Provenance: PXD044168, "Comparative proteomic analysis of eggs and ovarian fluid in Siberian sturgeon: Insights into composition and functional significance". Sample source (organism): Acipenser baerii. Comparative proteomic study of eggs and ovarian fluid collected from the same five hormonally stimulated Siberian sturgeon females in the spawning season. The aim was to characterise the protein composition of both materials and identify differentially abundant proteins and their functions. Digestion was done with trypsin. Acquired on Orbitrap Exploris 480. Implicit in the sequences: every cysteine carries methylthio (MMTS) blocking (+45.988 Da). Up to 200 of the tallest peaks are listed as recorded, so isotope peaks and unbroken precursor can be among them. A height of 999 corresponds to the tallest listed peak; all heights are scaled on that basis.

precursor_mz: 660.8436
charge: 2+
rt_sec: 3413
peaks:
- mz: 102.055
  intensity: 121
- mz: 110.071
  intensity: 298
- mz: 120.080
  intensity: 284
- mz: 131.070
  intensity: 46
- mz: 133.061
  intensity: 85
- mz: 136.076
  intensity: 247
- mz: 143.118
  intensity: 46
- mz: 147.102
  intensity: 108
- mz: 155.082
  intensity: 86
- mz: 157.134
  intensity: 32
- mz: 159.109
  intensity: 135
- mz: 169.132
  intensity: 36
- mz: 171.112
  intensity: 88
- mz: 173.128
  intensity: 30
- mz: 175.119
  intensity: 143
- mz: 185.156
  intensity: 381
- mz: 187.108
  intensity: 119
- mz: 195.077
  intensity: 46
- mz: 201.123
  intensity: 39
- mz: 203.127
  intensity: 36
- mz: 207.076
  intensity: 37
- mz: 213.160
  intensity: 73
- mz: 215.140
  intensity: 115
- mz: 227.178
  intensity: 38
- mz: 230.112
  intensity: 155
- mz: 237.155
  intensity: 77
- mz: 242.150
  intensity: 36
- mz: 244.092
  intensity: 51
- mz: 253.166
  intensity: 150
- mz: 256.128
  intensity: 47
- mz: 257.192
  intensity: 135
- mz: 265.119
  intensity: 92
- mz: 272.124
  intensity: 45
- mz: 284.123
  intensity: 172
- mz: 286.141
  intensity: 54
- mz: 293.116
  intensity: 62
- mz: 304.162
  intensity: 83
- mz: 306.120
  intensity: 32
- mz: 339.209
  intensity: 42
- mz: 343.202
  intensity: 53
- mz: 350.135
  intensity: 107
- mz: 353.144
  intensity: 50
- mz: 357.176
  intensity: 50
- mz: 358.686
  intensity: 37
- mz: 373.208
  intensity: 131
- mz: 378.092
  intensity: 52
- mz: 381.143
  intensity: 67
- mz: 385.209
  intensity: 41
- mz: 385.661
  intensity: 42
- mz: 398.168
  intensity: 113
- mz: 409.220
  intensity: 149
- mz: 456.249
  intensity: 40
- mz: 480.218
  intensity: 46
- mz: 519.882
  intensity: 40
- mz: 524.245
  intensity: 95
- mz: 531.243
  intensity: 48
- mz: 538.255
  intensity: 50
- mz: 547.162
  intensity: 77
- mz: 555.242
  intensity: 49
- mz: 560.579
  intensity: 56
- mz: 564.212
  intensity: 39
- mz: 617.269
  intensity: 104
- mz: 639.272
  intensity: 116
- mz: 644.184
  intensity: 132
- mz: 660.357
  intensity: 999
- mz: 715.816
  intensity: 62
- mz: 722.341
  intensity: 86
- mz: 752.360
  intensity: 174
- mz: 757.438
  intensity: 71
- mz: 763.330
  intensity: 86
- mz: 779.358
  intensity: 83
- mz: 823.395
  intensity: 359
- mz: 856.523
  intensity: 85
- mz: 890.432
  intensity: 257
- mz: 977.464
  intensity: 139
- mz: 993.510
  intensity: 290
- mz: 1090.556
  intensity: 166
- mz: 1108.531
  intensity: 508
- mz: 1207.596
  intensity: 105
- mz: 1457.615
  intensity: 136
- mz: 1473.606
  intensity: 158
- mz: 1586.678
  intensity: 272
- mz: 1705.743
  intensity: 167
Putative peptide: IVDGLAIN(+0.98)DFSR (confidence 0.99)
PTMs: deamidation on N8
Molecular formula: C58H93N15O20
Intensity explained: 27%
Backbone bonds with an ion: 10 of 11
Neutral mass: 1319.673 Da
Stretches of unproven order: F10-S11
What each peak is: y1 +R at 175.119 | y3 +FS at 409.220 | y4 +D at 524.245 | y5 +N(+0.98) at 639.272 | y6 +I at 752.360 | y7 +A at 823.395 | y9 +GL at 993.510 | y10 +D at 1108.531 | y11 +V at 1207.596 | b2 +IV at 213.160 | b4 +DG at 385.209 | internal GLA at 242.150 | internal VDG at 272.124 | internal DGL at 286.141 | internal DFS at 350.135 | internal DGLA at 357.176 | Imm-F at 120.080